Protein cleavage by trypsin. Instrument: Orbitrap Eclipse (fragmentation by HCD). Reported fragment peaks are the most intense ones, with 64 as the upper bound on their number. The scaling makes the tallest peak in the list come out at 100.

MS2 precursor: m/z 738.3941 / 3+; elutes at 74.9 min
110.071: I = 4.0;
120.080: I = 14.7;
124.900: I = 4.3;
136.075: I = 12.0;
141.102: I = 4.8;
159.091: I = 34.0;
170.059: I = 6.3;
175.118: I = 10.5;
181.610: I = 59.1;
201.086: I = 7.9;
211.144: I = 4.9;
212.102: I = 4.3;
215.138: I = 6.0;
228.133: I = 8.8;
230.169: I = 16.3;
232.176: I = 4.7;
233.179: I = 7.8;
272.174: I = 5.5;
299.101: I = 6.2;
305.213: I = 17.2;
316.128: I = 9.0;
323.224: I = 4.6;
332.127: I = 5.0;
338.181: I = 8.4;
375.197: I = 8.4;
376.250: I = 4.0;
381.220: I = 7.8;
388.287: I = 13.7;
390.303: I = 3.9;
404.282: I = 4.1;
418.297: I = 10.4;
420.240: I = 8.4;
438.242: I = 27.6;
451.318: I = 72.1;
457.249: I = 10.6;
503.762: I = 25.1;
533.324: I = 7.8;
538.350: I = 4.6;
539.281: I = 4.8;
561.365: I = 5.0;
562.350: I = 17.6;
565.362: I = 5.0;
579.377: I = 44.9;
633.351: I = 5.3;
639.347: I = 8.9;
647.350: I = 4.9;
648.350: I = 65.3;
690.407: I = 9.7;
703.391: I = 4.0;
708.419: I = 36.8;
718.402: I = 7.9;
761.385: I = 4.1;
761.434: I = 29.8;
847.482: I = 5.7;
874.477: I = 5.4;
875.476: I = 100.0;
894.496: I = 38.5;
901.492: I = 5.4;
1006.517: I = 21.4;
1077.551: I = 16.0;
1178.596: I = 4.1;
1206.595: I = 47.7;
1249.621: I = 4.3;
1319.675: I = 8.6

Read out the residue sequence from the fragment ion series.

Precursor record: m/z 738.3941 | charge 3+ | neutral mass 2212.160 Da.

y ions: C-terminus first, starting mass water plus a proton (19.018):
y1 451.318: +432.300 = K(+304.21)
y2 579.377: +128.059 = Q
y3 708.419: +129.042 = E
y4 894.496: +186.077 = W
Taking the last y ion from MH+ leaves 1318.67 = a gap of unknown composition

b series from the N-terminal end, starting value H+ (1.007):
b1 420.240: +419.233 = D with the terminal +304.21
b2 533.324: +113.084 = L/I
b3 648.350: +115.026 = D
b4 761.434: +113.084 = L/I
b5 875.476: +114.042 = N
b6 1006.517: +131.041 = M
b7 1077.551: +71.034 = A
b8 1206.595: +129.044 = E
b9 1319.675: +113.080 = L/I

The peptide matched here is [TMTpro]-DLDLNMAEIWEQK[TMTpro]; its mass is calculated as 2212.170 Da. The mass differences alone cannot distinguish L from I.

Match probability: 0.99
Fragment assignments: 159.09 -> imm. W, 201.09 -> int AE, 228.13 -> int LN, 305.21 -> cleaved tag, 316.13 -> int WE, 332.13 -> int MAE, 420.24 -> b1, 451.32 -> y1, 533.32 -> b2, 561.37 -> y2-H2O, 562.35 -> y2-NH3, 579.38 -> y2, 648.35 -> b3, 690.41 -> y3-H2O, 708.42 -> y3, 761.43 -> b4, 847.48 -> a5, 875.48 -> b5, 894.50 -> y4, 1006.52 -> b6, 1077.55 -> b7, 1178.60 -> a8, 1206.60 -> b8, 1319.68 -> b9